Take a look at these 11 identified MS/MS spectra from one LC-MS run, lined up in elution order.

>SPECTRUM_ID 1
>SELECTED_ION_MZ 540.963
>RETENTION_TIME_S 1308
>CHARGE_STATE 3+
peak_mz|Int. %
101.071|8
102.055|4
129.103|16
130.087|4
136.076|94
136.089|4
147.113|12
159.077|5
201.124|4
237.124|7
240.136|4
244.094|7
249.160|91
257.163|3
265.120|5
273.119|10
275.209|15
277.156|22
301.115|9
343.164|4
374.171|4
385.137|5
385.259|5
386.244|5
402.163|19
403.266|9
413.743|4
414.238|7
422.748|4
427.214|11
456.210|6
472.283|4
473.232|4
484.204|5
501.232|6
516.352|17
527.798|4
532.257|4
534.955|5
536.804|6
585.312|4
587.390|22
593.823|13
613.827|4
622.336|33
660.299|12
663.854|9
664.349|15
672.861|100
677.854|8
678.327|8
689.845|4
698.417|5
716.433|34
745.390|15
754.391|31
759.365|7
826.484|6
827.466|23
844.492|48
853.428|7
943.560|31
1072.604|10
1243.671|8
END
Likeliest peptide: LYTGNEVQEALQKK
ID confidence: confident, 99%
Backbone bonds with an ion: 13 of 13
Species: Methanococcus maripaludis
Assigned peaks:
- 101.071: imm(Q)
- 102.055: imm(E)
- 129.103: y(1)-H2O
- 130.087: y(1)-NH3
- 136.076: imm(Y)
- 147.113: y(1)
- 159.077: int TG
- 237.124: int YT-CO
- 244.094: int NE
- 249.160: a(2)
- 257.163: int QK
- 265.120: int YT
- 273.119: int TGN
- 275.209: y(2)
- 277.156: b(2)
- 301.115: int GNE
- 343.164: int NEV
- 385.259: y(3)-H2O
- 386.244: y(3)-NH3
- 402.163: int TGNE
- 403.266: y(3)
- 413.743: y(7)-H2O^2
- 414.238: y(7)-NH3^2
- 422.748: y(7)^2
- 472.283: y(8)^2
- 516.352: y(4)
- 527.798: y(9)-H2O^2
- 534.955: precursor-H2O^3
- 536.804: y(9)^2
- 585.312: y(10)-NH3^2
- 587.390: y(5)
- 593.823: y(10)^2
- 613.827: y(11)-NH3^2
- 622.336: y(11)^2
- 660.299: b(6)-H2O
- 663.854: y(12)-H2O^2
- 664.349: y(12)-NH3^2
- 672.861: y(12)^2
- 698.417: y(6)-H2O
- 716.433: y(6)
- 745.390: y(13)-H2O^2
- 754.391: y(13)^2
- 759.365: b(7)-H2O
- 826.484: y(7)-H2O
- 827.466: y(7)-NH3
- 844.492: y(7)
- 943.560: y(8)
- 1072.604: y(9)
- 1243.671: y(11)

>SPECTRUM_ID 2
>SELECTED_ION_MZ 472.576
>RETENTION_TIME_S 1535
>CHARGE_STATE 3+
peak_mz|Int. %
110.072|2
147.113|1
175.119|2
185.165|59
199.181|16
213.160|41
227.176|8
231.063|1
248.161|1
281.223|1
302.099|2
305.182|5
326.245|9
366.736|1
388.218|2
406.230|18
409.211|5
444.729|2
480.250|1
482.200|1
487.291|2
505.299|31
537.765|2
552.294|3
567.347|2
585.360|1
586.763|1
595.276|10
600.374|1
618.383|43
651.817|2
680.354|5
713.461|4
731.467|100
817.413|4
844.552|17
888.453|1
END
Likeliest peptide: LIDDAAHQFMVR
ID confidence: confident, 99%
Backbone bonds with an ion: 9 of 11
Species: Methanococcus maripaludis
Assigned peaks:
- 110.072: imm(H)
- 175.119: y(1)
- 199.181: a(2)
- 227.176: b(2)
- 409.211: y(6)^2
- 444.729: y(7)^2
- 480.250: y(8)^2
- 537.765: y(9)^2
- 552.294: y(4)
- 586.763: y(10)-NH3^2
- 595.276: y(10)^2
- 651.817: y(11)^2
- 680.354: y(5)
- 817.413: y(6)
- 888.453: y(7)
Likely also present: VLLIVTGTK, 2+, precursor 472.31. Ions: y(1) 147.113, b(2) 213.160, y(2) 248.161, y(3) 305.182, b(3) 326.245, y(4) 406.230, y(5) 505.299, y(6) 618.383, y(7) 731.467, y(8) 844.552

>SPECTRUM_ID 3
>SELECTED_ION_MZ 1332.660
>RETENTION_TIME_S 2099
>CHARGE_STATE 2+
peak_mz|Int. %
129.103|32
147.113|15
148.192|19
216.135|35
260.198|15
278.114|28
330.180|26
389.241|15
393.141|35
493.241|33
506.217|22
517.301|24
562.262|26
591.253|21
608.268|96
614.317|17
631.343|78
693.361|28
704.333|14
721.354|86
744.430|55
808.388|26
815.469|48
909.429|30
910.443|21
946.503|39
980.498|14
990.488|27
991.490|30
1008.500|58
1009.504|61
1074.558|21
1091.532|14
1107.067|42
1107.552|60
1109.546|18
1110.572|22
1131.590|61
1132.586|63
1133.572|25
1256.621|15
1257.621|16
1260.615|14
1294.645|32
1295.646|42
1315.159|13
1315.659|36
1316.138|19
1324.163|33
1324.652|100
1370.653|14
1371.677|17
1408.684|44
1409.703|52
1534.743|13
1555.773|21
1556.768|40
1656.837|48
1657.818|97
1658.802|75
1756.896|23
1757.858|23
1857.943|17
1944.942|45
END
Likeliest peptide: SKNYDISTVTFNYGQMALNQEIK
ID confidence: confident, 99%
Backbone bonds with an ion: 21 of 22
Species: Methanococcus maripaludis
Assigned peaks:
- 129.103: y(1)-H2O
- 147.113: y(1)
- 216.135: b(2)
- 260.198: y(2)
- 278.114: int NY
- 330.180: b(3)
- 389.241: y(3)
- 393.141: int NYD
- 493.241: b(4)
- 517.301: y(4)
- 591.253: b(5)-NH3
- 608.268: b(5)
- 614.317: y(5)-NH3
- 631.343: y(5)
- 693.361: a(6)
- 704.333: b(6)-NH3
- 721.354: b(6)
- 744.430: y(6)
- 808.388: b(7)
- 815.469: y(7)
- 909.429: b(8)
- 946.503: y(8)
- 990.488: b(9)-H2O
- 991.490: b(9)-NH3
- 1008.500: b(9)
- 1009.504: b(9)+i
- 1074.558: y(9)
- 1091.532: b(10)-H2O
- 1109.546: b(10)
- 1131.590: y(10)
- 1132.586: y(10)+i
- 1256.621: b(11)
- 1257.621: b(11)+i
- 1294.645: y(11)
- 1295.646: y(11)+i
- 1324.163: precursor-NH3^2
- 1370.653: b(12)
- 1408.684: y(12)
- 1555.773: y(13)
- 1656.837: y(14)

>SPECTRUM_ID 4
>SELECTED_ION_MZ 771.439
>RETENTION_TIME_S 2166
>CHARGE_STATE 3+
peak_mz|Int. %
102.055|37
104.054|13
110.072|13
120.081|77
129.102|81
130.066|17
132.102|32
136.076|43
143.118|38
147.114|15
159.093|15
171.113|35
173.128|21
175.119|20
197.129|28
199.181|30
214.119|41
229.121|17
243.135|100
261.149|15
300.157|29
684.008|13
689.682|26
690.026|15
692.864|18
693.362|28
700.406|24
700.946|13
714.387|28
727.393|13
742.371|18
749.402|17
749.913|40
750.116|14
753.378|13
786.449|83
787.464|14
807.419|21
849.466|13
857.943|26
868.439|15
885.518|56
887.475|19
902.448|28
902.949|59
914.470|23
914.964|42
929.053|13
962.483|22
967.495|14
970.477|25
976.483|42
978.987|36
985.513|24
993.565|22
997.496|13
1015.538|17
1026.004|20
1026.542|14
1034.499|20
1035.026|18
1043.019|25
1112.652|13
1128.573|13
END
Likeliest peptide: VNIEKLDKLM[Oxidation]NLVGEVVINR
ID confidence: fairly confident, 90%
Backbone bonds with an ion: 7 of 19
Species: Methanococcus maripaludis
Assigned peaks:
- 102.055: imm(E)
- 104.054: imm(M)
- 175.119: y(1)
- 214.119: b(2)
- 700.406: y(18)^3
- 786.449: y(7)
- 885.518: y(8)
- 929.053: y(16)^2
- 993.565: y(17)^2
- 1112.652: y(10)

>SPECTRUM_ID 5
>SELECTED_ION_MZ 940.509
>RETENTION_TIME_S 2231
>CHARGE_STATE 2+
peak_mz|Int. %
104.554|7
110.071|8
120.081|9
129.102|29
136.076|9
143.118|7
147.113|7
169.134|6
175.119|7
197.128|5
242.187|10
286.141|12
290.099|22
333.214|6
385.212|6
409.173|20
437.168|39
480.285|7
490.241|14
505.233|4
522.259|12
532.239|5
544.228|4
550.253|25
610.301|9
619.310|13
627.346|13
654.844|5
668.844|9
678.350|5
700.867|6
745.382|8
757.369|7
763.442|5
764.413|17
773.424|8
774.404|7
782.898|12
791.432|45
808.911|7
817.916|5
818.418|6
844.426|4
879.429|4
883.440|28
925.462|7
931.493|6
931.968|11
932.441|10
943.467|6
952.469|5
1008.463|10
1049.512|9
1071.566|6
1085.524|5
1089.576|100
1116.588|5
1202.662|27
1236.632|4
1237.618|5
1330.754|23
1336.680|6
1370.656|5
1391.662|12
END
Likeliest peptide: SSDFIKIPIDHFFSVK
ID confidence: confident, 99%
Backbone bonds with an ion: 12 of 15
Species: Methanococcus maripaludis
Assigned peaks:
- 110.071: imm(H)
- 120.081: imm(F)
- 129.102: y(1)-H2O
- 147.113: y(1)
- 242.187: int IK
- 290.099: b(3)
- 333.214: y(3)
- 409.173: a(4)
- 437.168: b(4)
- 480.285: y(4)
- 522.259: a(5)
- 532.239: b(5)-H2O
- 550.253: b(5)
- 610.301: int PIDHF
- 627.346: y(5)
- 678.350: b(6)
- 700.867: b(12)^2
- 757.369: int PIDHFF
- 763.442: a(7)
- 764.413: y(6)
- 773.424: b(7)-H2O
- 774.404: b(13)^2
- 791.432: b(7)
- 808.911: b(14)-H2O^2
- 817.916: b(14)^2
- 818.418: b(14)^2+i
- 879.429: y(7)
- 931.493: precursor-H2O^2
- 1071.566: y(9)-H2O
- 1089.576: y(9)
- 1116.588: b(10)
- 1202.662: y(10)
- 1236.632: b(11)-NH3
- 1330.754: y(11)

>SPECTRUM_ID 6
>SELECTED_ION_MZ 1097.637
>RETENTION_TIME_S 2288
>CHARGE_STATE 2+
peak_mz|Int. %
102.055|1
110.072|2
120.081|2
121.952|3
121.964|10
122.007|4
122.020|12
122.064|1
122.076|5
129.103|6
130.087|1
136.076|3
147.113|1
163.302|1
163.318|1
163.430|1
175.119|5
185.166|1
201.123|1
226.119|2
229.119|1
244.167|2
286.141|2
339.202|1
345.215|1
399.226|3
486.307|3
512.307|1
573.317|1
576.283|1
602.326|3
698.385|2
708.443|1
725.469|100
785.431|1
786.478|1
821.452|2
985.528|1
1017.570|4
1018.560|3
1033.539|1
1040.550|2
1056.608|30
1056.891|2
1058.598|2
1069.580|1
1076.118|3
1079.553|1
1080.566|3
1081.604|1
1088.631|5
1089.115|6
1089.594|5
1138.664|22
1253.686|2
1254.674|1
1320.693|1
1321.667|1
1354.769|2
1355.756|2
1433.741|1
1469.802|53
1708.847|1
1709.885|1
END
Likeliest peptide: STTVGRLLLDGGAIDPQLIVR
ID confidence: fairly confident, 90%
Backbone bonds with an ion: 6 of 20
Species: Methanococcus maripaludis
Assigned peaks:
- 175.119: y(1)
- 201.123: int TV
- 226.119: int PQ
- 229.119: int LD
- 286.141: int LDG
- 339.202: int PQL
- 399.226: int LLDG
- 602.326: b(6)
- 698.385: b(7)-NH3
- 708.443: y(6)-NH3
- 725.469: y(6)
- 1056.608: b(10)
- 1088.631: precursor-H2O^2
- 1089.115: precursor-NH3^2
- 1138.664: y(11)
- 1253.686: y(12)
- 1354.769: b(14)
- 1469.802: b(15)

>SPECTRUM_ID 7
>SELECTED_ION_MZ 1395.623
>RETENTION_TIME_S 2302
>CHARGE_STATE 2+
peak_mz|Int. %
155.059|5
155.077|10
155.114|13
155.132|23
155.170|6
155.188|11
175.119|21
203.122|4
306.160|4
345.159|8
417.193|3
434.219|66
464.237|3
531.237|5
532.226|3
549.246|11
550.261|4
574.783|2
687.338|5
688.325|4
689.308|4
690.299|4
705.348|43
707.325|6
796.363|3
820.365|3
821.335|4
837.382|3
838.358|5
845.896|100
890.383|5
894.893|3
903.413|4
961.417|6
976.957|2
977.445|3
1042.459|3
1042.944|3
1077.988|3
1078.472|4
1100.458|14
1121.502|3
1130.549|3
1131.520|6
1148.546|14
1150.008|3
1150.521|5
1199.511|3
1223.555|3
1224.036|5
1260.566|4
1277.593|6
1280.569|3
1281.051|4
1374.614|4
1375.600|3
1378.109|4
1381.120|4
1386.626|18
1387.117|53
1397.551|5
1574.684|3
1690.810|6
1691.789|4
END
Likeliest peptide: MVNFGSAMFDVANEEGLASDRDQMR
ID confidence: confident, 99%
Backbone bonds with an ion: 18 of 24
Species: Methanococcus maripaludis
Assigned peaks:
- 175.119: y(1)
- 203.122: a(2)
- 306.160: y(2)
- 345.159: b(3)
- 417.193: y(3)-NH3
- 434.219: y(3)
- 531.237: b(5)-H2O
- 532.226: b(5)-NH3
- 549.246: b(5)
- 687.338: y(5)-H2O
- 688.325: y(5)-NH3
- 689.308: b(7)-H2O
- 690.299: b(7)-NH3
- 705.348: y(5)
- 707.325: b(7)
- 796.363: y(14)^2
- 820.365: y(6)
- 821.335: b(8)-NH3
- 837.382: y(15)-NH3^2
- 838.358: b(8)
- 845.896: y(15)^2
- 890.383: y(7)-NH3
- 894.893: y(16)-NH3^2
- 903.413: y(16)^2
- 961.417: y(8)-NH3
- 976.957: y(17)^2
- 1042.459: y(18)^2
- 1077.988: y(19)^2
- 1100.458: b(10)
- 1121.502: b(21)^2
- 1130.549: y(10)-H2O
- 1131.520: y(10)-NH3
- 1148.546: y(10)
- 1150.008: y(21)^2
- 1199.511: b(11)
- 1223.555: y(22)^2
- 1260.566: y(11)-NH3
- 1277.593: y(11)
- 1280.569: y(23)^2
- 1386.626: precursor-H2O^2
- 1387.117: precursor-NH3^2
- 1574.684: y(14)-NH3
- 1690.810: y(15)

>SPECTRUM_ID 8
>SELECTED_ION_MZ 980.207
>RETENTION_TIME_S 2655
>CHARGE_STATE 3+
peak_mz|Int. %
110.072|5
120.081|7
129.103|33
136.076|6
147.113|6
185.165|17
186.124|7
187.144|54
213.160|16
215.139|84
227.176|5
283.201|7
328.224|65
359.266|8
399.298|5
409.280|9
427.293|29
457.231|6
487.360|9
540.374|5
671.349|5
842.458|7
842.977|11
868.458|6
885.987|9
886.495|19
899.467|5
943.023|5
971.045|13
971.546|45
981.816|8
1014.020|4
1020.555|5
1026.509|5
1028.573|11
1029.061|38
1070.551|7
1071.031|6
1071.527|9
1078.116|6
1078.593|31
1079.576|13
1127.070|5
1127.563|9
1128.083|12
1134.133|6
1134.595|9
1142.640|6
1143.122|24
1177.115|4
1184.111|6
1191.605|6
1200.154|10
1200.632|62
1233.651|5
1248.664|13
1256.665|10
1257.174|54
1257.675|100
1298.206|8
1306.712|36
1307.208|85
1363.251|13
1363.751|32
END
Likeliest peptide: TLIVLDEVDGLSGNDDRGGVAEIIKVLK
ID confidence: fairly confident, 90%
Backbone bonds with an ion: 10 of 27
Species: Methanococcus maripaludis
Assigned peaks:
- 129.103: y(1)-H2O
- 147.113: y(1)
- 187.144: a(2)
- 215.139: b(2)
- 328.224: b(3)
- 359.266: y(3)
- 399.298: a(4)
- 409.280: b(4)-H2O
- 427.293: b(4)
- 457.231: int VLDE
- 487.360: y(4)
- 540.374: b(5)
- 885.987: y(17)^2
- 886.495: y(17)^2+i
- 971.045: y(19)^2
- 1028.573: y(20)^2
- 1191.605: y(23)-NH3^2
- 1256.665: y(24)^2

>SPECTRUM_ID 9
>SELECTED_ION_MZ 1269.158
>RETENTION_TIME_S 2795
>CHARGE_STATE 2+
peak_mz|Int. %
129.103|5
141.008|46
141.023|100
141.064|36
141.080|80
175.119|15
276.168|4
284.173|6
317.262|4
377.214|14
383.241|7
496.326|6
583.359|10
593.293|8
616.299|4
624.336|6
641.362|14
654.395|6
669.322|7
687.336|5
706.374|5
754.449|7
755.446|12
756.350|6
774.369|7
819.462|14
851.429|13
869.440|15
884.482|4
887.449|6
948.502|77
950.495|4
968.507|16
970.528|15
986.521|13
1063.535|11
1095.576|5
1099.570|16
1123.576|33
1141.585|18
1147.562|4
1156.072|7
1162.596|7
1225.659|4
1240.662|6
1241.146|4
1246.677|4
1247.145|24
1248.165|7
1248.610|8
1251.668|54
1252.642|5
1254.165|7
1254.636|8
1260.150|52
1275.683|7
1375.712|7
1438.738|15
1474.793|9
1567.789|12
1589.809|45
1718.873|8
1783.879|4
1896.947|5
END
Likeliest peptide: ILREEISEEYLVDEIISETTR
ID confidence: confident, 99%
Backbone bonds with an ion: 15 of 20
Species: Methanococcus maripaludis
Assigned peaks:
- 175.119: y(1)
- 276.168: y(2)
- 377.214: y(3)
- 593.293: y(5)
- 624.336: b(5)-NH3
- 641.362: b(5)
- 706.374: y(6)
- 754.449: b(6)
- 819.462: y(7)
- 948.502: y(8)
- 970.528: b(8)
- 1063.535: y(9)
- 1099.570: b(9)
- 1147.562: y(19)-NH3^2
- 1156.072: y(19)^2
- 1162.596: y(10)
- 1260.150: precursor-H2O^2
- 1275.683: y(11)
- 1375.712: b(11)
- 1438.738: y(12)
- 1474.793: b(12)
- 1567.789: y(13)
- 1589.809: b(13)
- 1718.873: b(14)
- 1783.879: y(15)
- 1896.947: y(16)

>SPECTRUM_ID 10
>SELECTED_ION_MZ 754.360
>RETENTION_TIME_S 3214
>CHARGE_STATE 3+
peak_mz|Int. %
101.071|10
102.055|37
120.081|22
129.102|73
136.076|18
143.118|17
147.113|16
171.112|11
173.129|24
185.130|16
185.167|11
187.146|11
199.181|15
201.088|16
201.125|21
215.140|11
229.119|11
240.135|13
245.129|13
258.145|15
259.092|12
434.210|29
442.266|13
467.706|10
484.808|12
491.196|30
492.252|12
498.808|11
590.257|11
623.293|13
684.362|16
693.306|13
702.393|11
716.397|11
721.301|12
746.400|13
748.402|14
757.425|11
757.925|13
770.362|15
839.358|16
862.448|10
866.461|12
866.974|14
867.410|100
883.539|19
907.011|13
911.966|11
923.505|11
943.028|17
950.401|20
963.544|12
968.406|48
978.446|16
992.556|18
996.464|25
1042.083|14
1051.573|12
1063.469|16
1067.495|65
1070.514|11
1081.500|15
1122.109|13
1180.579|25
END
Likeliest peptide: QYMTSVEEIIAEPFMDVMK
ID confidence: confident, 99%
Backbone bonds with an ion: 10 of 18
Species: Methanococcus maripaludis
Assigned peaks:
- 101.071: a(1)
- 102.055: imm(E)
- 120.081: imm(F)
- 129.102: y(1)-H2O
- 136.076: imm(Y)
- 147.113: y(1)
- 185.130: int IA
- 201.088: int AE
- 201.125: int VE-CO
- 229.119: int VE
- 245.129: int PF
- 259.092: int EE
- 434.210: y(7)^2
- 491.196: int PFMD
- 492.252: y(4)
- 623.293: y(5)
- 770.362: y(6)
- 839.358: b(7)
- 867.410: y(7)
- 950.401: b(8)-H2O
- 968.406: b(8)
- 978.446: y(8)-H2O
- 996.464: y(8)
- 1063.469: b(9)-H2O
- 1067.495: y(9)
- 1081.500: b(9)
- 1180.579: y(10)

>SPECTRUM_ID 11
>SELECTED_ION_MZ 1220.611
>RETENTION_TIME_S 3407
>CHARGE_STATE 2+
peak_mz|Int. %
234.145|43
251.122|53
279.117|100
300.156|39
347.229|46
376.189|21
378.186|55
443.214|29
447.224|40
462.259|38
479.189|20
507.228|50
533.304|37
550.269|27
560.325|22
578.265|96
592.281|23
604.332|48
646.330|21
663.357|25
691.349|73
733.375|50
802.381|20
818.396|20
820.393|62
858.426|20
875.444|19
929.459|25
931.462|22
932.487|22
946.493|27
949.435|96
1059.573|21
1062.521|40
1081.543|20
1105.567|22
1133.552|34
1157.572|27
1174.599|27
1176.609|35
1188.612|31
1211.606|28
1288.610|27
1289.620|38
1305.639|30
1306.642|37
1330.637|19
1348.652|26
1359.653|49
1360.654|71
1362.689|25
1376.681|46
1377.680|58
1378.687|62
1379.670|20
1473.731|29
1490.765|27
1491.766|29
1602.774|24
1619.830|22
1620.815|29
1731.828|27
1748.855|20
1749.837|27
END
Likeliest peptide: MFVEALEEIAM[Oxidation]DIAKEAADLSK
ID confidence: confident, 99%
Backbone bonds with an ion: 14 of 21
Species: Methanococcus maripaludis
Assigned peaks:
- 234.145: y(2)
- 251.122: a(2)
- 279.117: b(2)
- 300.156: int VEA
- 347.229: y(3)
- 376.189: int FVE
- 378.186: b(3)
- 443.214: int EALE
- 447.224: int FVEA
- 462.259: y(4)
- 507.228: b(4)
- 550.269: a(5)
- 578.265: b(5)
- 604.332: y(6)
- 663.357: a(6)
- 691.349: b(6)
- 733.375: y(7)
- 802.381: b(7)-H2O
- 820.393: b(7)
- 949.435: b(8)
- 1062.521: b(9)
- 1081.543: y(20)^2
- 1105.567: a(10)
- 1133.552: b(10)
- 1188.612: precursor-CH4SO^2
- 1211.606: precursor-H2O^2
- 1378.687: y(13)
- 1491.766: y(14)
- 1620.815: y(15)

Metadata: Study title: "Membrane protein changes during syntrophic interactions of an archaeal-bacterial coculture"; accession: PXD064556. The study's record names Nitratidesulfovibrio vulgaris str. Hildenborough and Methanococcus maripaludis S2. Experimental condition: treatment: monoculture; material: whole cells; medium: CCMA medium, anaerobic, 37 °C; time: stationary phase. The digesting enzyme was trypsin. Run on Orbitrap Exploris 480, fragmented with HCD.